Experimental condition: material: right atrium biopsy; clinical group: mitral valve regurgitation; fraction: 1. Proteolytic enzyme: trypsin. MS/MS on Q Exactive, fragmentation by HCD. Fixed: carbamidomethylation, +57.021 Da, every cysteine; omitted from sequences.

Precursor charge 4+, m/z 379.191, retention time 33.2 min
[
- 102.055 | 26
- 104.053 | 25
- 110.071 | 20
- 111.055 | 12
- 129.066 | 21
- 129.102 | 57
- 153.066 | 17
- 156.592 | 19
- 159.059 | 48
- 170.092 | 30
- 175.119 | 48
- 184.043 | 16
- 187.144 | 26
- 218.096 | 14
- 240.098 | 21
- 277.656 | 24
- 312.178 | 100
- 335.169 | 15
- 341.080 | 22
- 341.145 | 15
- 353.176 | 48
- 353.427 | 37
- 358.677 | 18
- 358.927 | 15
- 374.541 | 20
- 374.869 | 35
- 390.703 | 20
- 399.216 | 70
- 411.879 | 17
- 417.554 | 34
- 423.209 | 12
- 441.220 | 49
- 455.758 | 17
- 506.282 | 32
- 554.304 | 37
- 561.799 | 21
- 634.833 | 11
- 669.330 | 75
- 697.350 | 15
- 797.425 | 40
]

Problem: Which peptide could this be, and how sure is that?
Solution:
1. NMEQTIKDLQ[Deamidated]HR, firm, 99%

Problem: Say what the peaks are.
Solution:
175.12: y1
312.18: y2
156.59: y2++
441.22: y3
554.30: y4
277.66: y4++
669.33: y5
335.17: y5++
797.43: y6
399.22: y6++
455.76: y7++
506.28: y8++
634.83: y10++
423.21: b7++
390.70: y6-NH3++
561.80: y9-NH3++
218.10: a2
102.06: immonium E
104.05: immonium M
110.07: immonium H